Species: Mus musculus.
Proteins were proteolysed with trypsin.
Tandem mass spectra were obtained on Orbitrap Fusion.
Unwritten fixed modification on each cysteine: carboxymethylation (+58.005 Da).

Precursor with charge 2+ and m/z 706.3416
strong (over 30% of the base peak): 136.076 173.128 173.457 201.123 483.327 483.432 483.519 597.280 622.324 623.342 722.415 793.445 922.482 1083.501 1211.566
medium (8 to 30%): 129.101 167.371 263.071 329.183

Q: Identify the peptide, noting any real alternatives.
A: SLQCEAVYEALK
Chance of being right: 99%

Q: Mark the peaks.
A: y5 = 623.342, y6 = 722.415, y7 = 793.445, y8 = 922.482, y9 = 1083.501, y10 = 1211.566, b2 = 201.123, b3 = 329.183, y1-H2O = 129.101, y10-H2O^2 = 597.280, a2 = 173.128, immonium Y = 136.076

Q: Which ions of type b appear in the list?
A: b2 and b3.

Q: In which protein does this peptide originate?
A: Integrin alpha-5 (Itga5, P11688), residues 958 to 969.